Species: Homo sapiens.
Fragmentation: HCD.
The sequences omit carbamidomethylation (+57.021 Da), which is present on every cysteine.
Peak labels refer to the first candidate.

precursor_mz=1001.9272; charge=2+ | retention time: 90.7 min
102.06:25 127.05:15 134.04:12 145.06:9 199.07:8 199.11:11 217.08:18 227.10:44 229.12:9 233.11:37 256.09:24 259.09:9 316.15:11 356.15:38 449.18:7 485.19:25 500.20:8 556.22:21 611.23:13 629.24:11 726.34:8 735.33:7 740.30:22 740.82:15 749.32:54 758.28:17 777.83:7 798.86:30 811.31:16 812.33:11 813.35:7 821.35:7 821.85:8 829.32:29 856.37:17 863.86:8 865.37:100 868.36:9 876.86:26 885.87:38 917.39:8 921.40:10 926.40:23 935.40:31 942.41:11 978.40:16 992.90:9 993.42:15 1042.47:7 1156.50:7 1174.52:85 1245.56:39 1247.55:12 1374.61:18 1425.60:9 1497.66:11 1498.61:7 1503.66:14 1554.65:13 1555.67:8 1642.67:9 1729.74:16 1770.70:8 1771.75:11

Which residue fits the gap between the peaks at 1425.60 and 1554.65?
Peak-to-peak difference 129.05; matches glutamate (E), residue mass 129.04.

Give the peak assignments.
134.04 is y1 +D, 233.11 is y2 +V, 449.18 is y4 +SE, 978.40 is y8, 1174.52 is y10 +PV, 1245.56 is y11 +A, 1374.61 is y12 +E, 1503.66 is y13 +E, 1729.74 is y15 +PE, 865.37 is y15^2+, 145.06 is b2 +GS, 500.20 is b5 +EPE, 629.24 is b6 +E, 758.28 is b7 +E, 829.32 is b8 +A, 1425.60 is b13, 1554.65 is b14 +E, 777.83 is b14^2+, 821.35 is b15^2+ +S, 885.87 is b16^2+ +E, 935.40 is b17^2+ +V, 1156.50 is y10-18, 856.37 is y15-18^2+, 127.05 is b2-18, 256.09 is b3-18, 611.23 is b6-18, 811.31 is b8-18, 876.86 is b16-18^2+, 926.40 is b17-18^2+, 199.07 is internal-SE-18, 199.11 is internal-EP-28, 217.08 is internal-SE, 227.10 is internal-EP, 229.12 is internal-EV, 259.09 is internal-EE, 316.15 is internal-SEV, 356.15 is internal-EPE, 485.19 is internal-EPEE, 556.22 is internal-PEEEA, 726.34 is internal-PVREDE, 102.06 is E immonium, 821.85 is b15^2+ isotope

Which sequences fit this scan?
GSEPEEEAPVREDESEVD
Conf.: 0.99

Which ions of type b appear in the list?
b2, b5, b6, b7, b8, b13, b14, b15, b16 and b17.